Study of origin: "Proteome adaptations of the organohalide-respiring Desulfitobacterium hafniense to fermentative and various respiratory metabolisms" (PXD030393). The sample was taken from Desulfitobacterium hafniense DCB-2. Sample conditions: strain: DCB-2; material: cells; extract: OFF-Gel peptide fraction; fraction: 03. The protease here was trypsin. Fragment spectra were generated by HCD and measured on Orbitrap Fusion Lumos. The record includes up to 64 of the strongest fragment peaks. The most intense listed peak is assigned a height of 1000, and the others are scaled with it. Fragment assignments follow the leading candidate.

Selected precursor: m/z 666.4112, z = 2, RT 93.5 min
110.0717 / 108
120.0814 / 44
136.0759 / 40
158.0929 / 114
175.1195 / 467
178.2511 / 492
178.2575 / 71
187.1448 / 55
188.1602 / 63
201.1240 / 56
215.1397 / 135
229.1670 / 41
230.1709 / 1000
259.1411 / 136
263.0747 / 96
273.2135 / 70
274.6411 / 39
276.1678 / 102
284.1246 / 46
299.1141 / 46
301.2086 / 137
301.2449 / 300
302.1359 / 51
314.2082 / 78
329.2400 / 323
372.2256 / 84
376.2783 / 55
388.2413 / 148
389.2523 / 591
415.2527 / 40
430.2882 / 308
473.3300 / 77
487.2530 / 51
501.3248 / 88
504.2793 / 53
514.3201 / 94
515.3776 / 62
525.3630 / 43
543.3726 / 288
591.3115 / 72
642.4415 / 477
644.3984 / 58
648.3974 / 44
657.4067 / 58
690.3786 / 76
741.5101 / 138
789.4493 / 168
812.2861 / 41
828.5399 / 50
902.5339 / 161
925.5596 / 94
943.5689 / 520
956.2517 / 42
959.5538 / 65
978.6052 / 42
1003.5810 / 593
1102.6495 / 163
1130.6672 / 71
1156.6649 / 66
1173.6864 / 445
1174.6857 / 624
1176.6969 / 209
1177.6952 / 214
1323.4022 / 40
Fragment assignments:
m/z 175.1195: y1
m/z 276.1678: y2
m/z 389.2523: y3
m/z 504.2793: y4
m/z 591.3115: y5
m/z 690.3786: y6
m/z 789.4493: y7
m/z 902.5339: y8
m/z 1003.5810: y9
m/z 329.2400: b1
m/z 430.2882: b2
m/z 543.3726: b3
m/z 642.4415: b4
m/z 741.5101: b5
m/z 828.5399: b6
m/z 943.5689: b7
m/z 158.0929: y1-NH3
m/z 259.1411: y2-NH3
m/z 372.2256: y3-NH3
m/z 487.2530: y4-NH3
m/z 525.3630: b3-H2O
m/z 925.5596: b7-H2O
m/z 301.2449: a1
m/z 515.3776: a3
m/z 657.4067: precursor-H2O++
m/z 187.1448: int TI-CO
m/z 215.1397: int TI
m/z 284.1246: int VSD-H2O
m/z 302.1359: int VSD
m/z 314.2082: int TIV
m/z 230.1709: cleaved tag
Best candidate: [TMT6plex]-VTIVVSDITR - 99%
Error: +4.2 ppm; From protein: Uncharacterized protein (Dhaf_1524, B8FP51); Position in protein: 65-74; Measured neutral mass: 1330.808 Da; Order not fixed by the main ion series: none